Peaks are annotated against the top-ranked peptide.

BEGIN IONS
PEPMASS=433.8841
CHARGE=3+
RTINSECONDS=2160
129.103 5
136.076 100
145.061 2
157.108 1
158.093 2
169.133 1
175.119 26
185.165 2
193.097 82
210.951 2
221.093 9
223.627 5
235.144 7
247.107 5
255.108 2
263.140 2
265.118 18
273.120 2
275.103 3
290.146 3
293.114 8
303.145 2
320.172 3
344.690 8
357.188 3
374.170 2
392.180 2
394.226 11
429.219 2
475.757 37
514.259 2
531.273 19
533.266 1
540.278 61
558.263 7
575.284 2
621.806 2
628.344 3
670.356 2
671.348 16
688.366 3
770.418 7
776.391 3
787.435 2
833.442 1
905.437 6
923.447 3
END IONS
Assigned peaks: y1 +R at 175.119; y2 +D at 290.146; y3^2 +R at 223.627; y4 +E at 575.284; y5 +L at 688.366; y5^2 at 344.690; y6 +V at 787.435; y6^2 at 394.226; y7^2 +Y at 475.757; y8^2 +Q[+0.9840] at 540.278; y9^2 +Y at 621.806; b2 +GY at 221.093; y1-H2O at 157.108; y1-NH3 at 158.093; y2-NH3 at 273.120; y3-NH3 at 429.219; y4-NH3 at 558.263; y5-H2O at 670.356; y5-NH3 at 671.348; y6-NH3 at 770.418; y8-H2O^2 at 531.273; a2 at 193.097; internal-YV-CO at 235.144; internal-YV at 263.140; internal-YQ[+0.9840]-CO at 265.118; internal-YQ[+0.9840] at 293.114; internal-Q[+0.9840]YV at 392.180; internal-LERD at 514.259; Imm-Y at 136.076
Interpretation: GYQ[+0.9840]YVLERDR (high, 99%)
Mods: deamidation on Q3
Share of listed intensity explained: 90%
Bonds covered: 9 of 9
From protein: Beta-crystallin A2 (CRYBA2, P53672)
Location: 160-169
Precursor neutral mass: 1298.630 Da
Stretches of unproven order: none

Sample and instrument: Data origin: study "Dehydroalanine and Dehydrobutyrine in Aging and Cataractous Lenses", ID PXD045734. The sample originates from Homo sapiens. Recorded for this sample: material: lens fiber cells; extract: urea-soluble fraction; lens region: inner nucleus. The enzyme used for digestion was trypsin. The instrument was Q Exactive, and the fragmentation method was HCD.